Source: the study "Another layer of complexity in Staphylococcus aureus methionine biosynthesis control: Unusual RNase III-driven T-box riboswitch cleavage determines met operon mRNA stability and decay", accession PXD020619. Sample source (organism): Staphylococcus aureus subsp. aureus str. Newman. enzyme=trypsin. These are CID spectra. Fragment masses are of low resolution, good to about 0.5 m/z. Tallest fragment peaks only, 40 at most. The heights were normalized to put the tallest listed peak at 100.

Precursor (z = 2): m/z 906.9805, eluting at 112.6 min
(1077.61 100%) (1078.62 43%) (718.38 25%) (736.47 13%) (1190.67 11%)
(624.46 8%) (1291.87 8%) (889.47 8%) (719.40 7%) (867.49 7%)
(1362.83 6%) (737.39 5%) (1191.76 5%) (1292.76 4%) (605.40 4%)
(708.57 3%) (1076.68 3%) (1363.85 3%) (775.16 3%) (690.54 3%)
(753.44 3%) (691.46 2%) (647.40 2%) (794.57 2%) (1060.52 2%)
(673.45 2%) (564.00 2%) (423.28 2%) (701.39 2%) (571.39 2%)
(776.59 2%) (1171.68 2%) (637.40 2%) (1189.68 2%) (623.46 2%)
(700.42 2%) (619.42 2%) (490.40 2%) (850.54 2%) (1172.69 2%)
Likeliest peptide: FVGFATLPINEPEAAAR(+10)
Posterior probability: 99%
Modified residues: a heavy SILAC label on R17 | Formula: C77[13C]6H127N17[15N]4O24 | Theoretical neutral mass: 1811.9446 Da | Mass error: +1.0 ppm | Intensity explained: 83% | Cleavages seen: 7 of 16 | Source protein: Amidohydrolase family protein (NWMN_2479, A0A0H3KJ04) | Position in protein: 108-124 | Observed mass: 1811.946 Da | Order not shown by the fragments: F1-F4, P8-I9, P12-R17
Explained peaks:
1077.61	y10+
1078.62	y10+ isotope
718.38	b7-H2O+
736.47	b7+
1190.67	y11+
624.46	y6+
1291.87	y12+
867.49	y8+
1362.83	y13+
737.39	b7+ isotope
1191.76	y11+ isotope
1292.76	y12+ isotope
605.40	b6-H2O+
708.57	a7+
1363.85	y13+ isotope
775.16	y15-H2O++
753.44	y7+
1171.68	b11-H2O+
1189.68	b11+